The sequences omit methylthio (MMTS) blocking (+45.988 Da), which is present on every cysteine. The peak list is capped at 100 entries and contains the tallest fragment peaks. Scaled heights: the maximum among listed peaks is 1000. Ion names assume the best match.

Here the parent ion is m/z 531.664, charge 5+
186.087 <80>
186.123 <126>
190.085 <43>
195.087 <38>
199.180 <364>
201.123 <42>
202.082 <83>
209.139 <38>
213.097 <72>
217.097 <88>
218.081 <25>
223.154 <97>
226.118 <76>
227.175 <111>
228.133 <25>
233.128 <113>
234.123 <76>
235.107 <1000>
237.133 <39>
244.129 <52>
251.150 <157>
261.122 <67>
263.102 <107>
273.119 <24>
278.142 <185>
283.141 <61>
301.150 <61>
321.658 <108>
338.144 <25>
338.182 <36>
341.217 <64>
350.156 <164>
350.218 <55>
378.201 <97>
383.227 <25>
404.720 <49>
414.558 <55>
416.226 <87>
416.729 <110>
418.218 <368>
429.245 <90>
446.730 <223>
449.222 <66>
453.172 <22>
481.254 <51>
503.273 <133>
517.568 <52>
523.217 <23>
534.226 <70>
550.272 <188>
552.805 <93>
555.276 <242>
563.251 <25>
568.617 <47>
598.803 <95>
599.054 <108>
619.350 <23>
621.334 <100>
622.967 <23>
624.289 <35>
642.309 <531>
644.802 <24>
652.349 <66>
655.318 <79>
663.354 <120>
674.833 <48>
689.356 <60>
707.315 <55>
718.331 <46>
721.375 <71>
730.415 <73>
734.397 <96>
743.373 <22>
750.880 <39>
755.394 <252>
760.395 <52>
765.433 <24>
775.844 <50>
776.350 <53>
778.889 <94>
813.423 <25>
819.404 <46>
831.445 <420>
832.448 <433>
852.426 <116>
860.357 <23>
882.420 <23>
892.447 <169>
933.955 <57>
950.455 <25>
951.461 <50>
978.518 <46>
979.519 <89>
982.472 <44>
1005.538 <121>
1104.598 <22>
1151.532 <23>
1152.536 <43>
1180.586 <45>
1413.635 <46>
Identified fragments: 418.22 y(3) | 555.28 y(4) | 278.14 y(4)²⁺ | 642.31 y(5) | 321.66 y(5)²⁺ | 755.39 y(6) | 378.20 y(6)²⁺ | 892.45 y(7) | 446.73 y(7)²⁺ | 1005.54 y(8) | 503.27 y(8)²⁺ | 1104.60 y(9) | 552.81 y(9)²⁺ | 621.33 y(10)²⁺ | 414.56 y(10)³⁺ | 721.38 y(12)²⁺ | 481.25 y(12)³⁺ | 778.89 y(13)²⁺ | 852.43 y(14)²⁺ | 568.62 y(14)³⁺ | 933.96 y(15)²⁺ | 622.97 y(15)³⁺ | 982.47 y(16)²⁺ | 655.32 y(16)³⁺ | 263.10 b(2) | 563.25 b(5) | 951.46 b(8) | 1413.64 b(12) | 707.32 b(12)²⁺ | 775.84 b(13)²⁺ | 517.57 b(13)³⁺ | 950.46 b(16)²⁺ | 273.12 b(5)-H2O²⁺ | 235.11 a(2) | 186.12 int. GK | 195.09 int. HG | 201.12 int. IS | 209.14 int. HV-CO | 223.15 int. IH-CO | 233.13 int. PY-CO | 237.13 int. HV | 244.13 int. KD | 251.15 int. IH | 261.12 int. PY | 301.15 int. GKD | 338.14 int. AEH | 338.18 int. HIS | 350.22 int. HVI | 429.25 int. GKDK | 453.17 int. DAEH | 523.22 int. PYFD | 776.35 b(13)²⁺ M+1
Possible sequences:
1) DFGKDKPYFDAEHVIHISHGWR, 99%
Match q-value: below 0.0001
Organism: Saccharomyces cerevisiae
Observed mass: 2653.284 Da
Residues the ladder does not order: D1-F2, G3-D5, A11-E12, G20-R22

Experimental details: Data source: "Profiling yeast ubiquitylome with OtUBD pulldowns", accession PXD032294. The sample comes from Saccharomyces cerevisiae. Sample details: material: whole cell lysate, affinity pulldown eluate; medium: YPD; time: mid-exponential phase. The digesting enzyme was trypsin. Source instrument: Q Exactive.